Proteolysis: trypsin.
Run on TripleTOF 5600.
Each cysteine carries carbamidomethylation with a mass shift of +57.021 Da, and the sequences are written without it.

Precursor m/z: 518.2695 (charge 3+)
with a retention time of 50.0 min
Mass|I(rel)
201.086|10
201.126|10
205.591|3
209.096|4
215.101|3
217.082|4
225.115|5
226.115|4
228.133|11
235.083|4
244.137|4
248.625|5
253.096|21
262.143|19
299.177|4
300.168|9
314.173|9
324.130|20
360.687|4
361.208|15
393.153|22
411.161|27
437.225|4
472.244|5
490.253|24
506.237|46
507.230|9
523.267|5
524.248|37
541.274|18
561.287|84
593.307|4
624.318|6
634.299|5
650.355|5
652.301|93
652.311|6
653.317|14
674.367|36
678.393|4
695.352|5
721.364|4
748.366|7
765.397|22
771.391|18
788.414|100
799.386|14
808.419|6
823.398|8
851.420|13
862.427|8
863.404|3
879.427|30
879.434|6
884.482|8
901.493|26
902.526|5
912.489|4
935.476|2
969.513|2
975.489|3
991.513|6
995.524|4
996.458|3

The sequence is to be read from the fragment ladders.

From precursor m/z 518.2695 and charge 3+, the neutral mass comes to 1551.787 Da.

The y ladder begins at 19.018 (water plus a proton) and is read from the C-terminus:
y2 262.143: +243.125 = a gap that could be D + K, or R + S
y3 361.208: +99.065 = V
y4 490.253: +129.045 = E
y5 561.287: +71.034 = A
y6 674.367: +113.080 = L/I
y7 788.414: +114.047 = N
y8 901.493: +113.079 = L/I
From the end of the y ladder to the whole peptide (MH+): 651.30 = a stretch that the mass alone does not identify

b ladder as read from the N-terminus, with a proton (1.007) as the base:
b2 253.096: +252.089 = a gap that could be D + H
b3 324.130: +71.034 = A
b4 411.161: +87.031 = S
b5 524.248: +113.087 = L/I
b6 652.301: +128.053 = Q
b7 765.397: +113.096 = L/I
b8 879.434: +114.037 = N

That gives [252.089]ASLQLNLAEV[243.125]; these steps do not settle the rest. L is written for L/I.

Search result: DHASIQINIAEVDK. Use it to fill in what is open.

DH accounts for the 252.089 gap (calc. 252.086).
DK accounts for the 243.125 gap (calc. 243.122).
Calculated mass 1551.789 Da; observed 1551.787 Da.

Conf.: 99%
Peak assignments:
  788.41 y7
  652.30 b6
  561.29 y5
  506.24 b5-H2O
  524.25 b5
  674.37 y6
  411.16 b4
  901.49 y8
  490.25 y4
  393.15 b4-H2O
  765.40 b7
  253.10 b2
  324.13 b3
  262.14 y2
  771.39 y7-NH3
  361.21 y3
  228.13 internal IN
  201.09 internal AE
  314.17 internal IAE
  884.48 y8-NH3
  748.37 b7-NH3
  879.43 b8
  472.24 y4-H2O
  523.27 b10-H2O++
  634.30 b6-H2O
  235.08 b2-H2O
  215.10 internal VD
  975.49 b9-NH3